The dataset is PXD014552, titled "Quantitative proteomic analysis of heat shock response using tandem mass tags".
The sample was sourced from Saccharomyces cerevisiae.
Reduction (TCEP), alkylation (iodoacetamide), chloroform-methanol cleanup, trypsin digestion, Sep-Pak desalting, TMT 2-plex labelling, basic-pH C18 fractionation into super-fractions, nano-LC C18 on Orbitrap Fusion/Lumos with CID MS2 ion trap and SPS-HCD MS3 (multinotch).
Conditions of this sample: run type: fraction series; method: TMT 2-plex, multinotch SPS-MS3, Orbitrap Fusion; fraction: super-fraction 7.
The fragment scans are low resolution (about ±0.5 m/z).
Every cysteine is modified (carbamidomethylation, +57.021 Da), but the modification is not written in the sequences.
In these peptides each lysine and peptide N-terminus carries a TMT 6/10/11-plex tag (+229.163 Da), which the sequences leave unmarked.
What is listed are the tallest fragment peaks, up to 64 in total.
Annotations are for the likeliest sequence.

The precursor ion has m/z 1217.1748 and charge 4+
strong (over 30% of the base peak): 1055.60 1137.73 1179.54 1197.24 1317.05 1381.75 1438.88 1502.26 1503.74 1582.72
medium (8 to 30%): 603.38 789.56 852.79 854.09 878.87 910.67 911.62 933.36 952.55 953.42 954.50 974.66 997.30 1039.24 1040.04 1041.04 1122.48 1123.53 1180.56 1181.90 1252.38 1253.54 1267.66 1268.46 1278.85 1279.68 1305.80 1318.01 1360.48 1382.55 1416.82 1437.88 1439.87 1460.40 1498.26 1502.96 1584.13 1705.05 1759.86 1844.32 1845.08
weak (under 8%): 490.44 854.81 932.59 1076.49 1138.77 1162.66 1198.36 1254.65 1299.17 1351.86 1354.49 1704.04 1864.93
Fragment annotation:
ion	m/z
y2+	490.44
y3+	603.38
y5+	789.56
y6+	952.55
y8+	1122.48
y9+	1179.54
y10+	1278.85
y14+	1704.04
y14++	852.79
y15++	932.59
y29++	1864.93
b9+	1137.73
b12++	854.09
b13++	910.67
b14++	974.66
b15++	1039.24
b20++	1317.05
b21++	1381.75
b22++	1437.88
b23++	1502.26
b29++	1844.32
y9-NH3+	1162.66
y31-H2O+++	1299.17
b19++ or y30+++	1267.66
y8+ isotope	1123.53
b9+ isotope	1138.77
y9+ isotope	1180.56
Possible sequences:
1. ATYAGFLLADPKIQEPVFLVEIQCPEQAVGGIYSVLNK (prob. 0.99)
Elemental formula: C217[13C]12H361N48[15N]3O62S
Matched intensity: 41%
Bonds covered: 17 of 37
Protein's organism: Saccharomyces cerevisiae
Observed mass: 4864.670 Da
Residues the ladder does not order: A1-A9, D10-K12, P16-V20, P25-A28, G31-I32, S34-V35, N37-K38